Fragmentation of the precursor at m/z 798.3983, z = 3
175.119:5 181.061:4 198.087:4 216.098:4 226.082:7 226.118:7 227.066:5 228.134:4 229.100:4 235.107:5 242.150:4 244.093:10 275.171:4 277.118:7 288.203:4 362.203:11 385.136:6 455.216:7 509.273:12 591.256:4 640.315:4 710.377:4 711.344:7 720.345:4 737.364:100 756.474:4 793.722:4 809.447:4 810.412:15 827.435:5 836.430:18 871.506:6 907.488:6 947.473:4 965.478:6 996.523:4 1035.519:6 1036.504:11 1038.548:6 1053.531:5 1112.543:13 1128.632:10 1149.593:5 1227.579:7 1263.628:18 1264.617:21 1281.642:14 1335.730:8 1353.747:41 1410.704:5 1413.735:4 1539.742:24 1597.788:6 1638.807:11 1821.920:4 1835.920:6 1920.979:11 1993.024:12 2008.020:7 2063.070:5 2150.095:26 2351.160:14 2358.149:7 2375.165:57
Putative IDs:
1) QDSAAVRVPELDFEVPMFSQK - 99%
Formula: C106H165N27O34S
Monoisotopic mass: 2392.1733 Da
Intensity explained: 65%
Cleavages seen: 16 of 20
From protein: Zinc finger ZPR1-type domain-containing protein (NEMVEDRAFT_v1g186301, A7S6J5)
Protein positions: 97-117
Taxon: Nematostella vectensis
Neutral mass: 2392.173 Da
Fragment annotation: 216.098 is a2; 226.082 is b2-H2O; 227.066 is b2-NH3; 229.100 is int. PM; 235.107 is int. FS; 242.150 is int. AAV; 244.093 is b2; 275.171 is y2; 277.118 is int. FE; 362.203 is y3; 385.136 is b4-NH3; 455.216 is int. PELD; 509.273 is y4; 591.256 is int. PMFSQ; 640.315 is y5; 711.344 is b7-NH3; 720.345 is y6-NH3; 737.364 is y6; 810.412 is b8-NH3; 827.435 is b8; 836.430 is y7; 947.473 is y8-H2O; 965.478 is y8; 996.523 is y17++; 1035.519 is b10-H2O; 1036.504 is b10-NH3; 1053.531 is b10; 1112.543 is y9; 1149.593 is b11-NH3; 1227.579 is y10; 1263.628 is b12-H2O; 1264.617 is b12-NH3; 1281.642 is b12; 1410.704 is b13-H2O; 1539.742 is b14-H2O; 1638.807 is b15-H2O; 1821.920 is y15; 1920.979 is y16; 2063.070 is y18; 2150.095 is y19

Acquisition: The sample was taken from Nematostella vectensis. Proteins were proteolysed with trypsin. Mass spectrometer used: Q Exactive. The peak lists were processed by MaxQuant, which moves fragments of known charge to their 1+ m/z.